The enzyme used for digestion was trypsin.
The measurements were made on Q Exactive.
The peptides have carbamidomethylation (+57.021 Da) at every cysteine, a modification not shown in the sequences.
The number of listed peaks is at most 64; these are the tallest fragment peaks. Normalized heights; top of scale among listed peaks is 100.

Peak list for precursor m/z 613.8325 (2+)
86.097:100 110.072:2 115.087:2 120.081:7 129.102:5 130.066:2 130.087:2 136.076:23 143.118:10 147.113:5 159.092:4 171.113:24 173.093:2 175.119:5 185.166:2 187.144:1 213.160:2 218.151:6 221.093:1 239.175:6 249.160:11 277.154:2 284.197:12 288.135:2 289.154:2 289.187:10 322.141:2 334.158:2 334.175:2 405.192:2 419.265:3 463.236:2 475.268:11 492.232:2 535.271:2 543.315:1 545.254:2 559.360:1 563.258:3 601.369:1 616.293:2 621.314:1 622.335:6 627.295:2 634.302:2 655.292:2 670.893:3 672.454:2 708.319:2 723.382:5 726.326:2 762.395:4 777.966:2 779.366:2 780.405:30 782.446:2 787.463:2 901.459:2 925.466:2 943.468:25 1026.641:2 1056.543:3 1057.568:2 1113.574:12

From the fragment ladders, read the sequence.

The precursor ion at m/z 613.8325 carries charge 2+, so its neutral mass is 1225.650 Da.

Starting from water plus a proton (19.018), the y series reads from the C-terminus:
y1 147.113: +128.095 = K
y2 218.151: +71.038 = A
y3 289.187: +71.036 = A
y4 475.268: +186.081 = W
y5 622.335: +147.067 = F
y6 723.382: +101.047 = T
y7 780.405: +57.023 = G
y8 943.468: +163.063 = Y
y9 1056.543: +113.075 = L/I
y10 1113.574: +57.031 = G
Beyond the last y ion, up to the whole peptide (MH+): 113.08 = L/I

b-ion ladder, read starting at the N-terminus, from a single proton (1.007):
b2 171.113: +170.106 = possibly A + V, or G + L/I
b3 284.197: +113.084 = L/I

matched_peptide = IGLYGTFWAAK; calculated_mass = 1225.650 Da. Telling L from I takes more than these masses.

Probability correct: 99%
Annotated peaks: immonium L/I 86.097, y7 780.405, y8 943.468, b2 171.113, immonium Y 136.076, y10 1113.574, b3 284.197, int LY-CO 249.160, y4 475.268, y3 289.187, a2 143.118, immonium F 120.081, y2 218.151, y5 622.335, y1-H2O 129.102, y1 147.113, y6 723.382, immonium W 159.092, y7-H2O 762.395, y9 1056.543, int LY 277.154, y1-NH3 130.087, int FWA 405.192, y8-H2O 925.466, int GLY 334.175, int YGT 322.141, int FW 334.158, y8-H2O²⁺ 463.236, int YG 221.093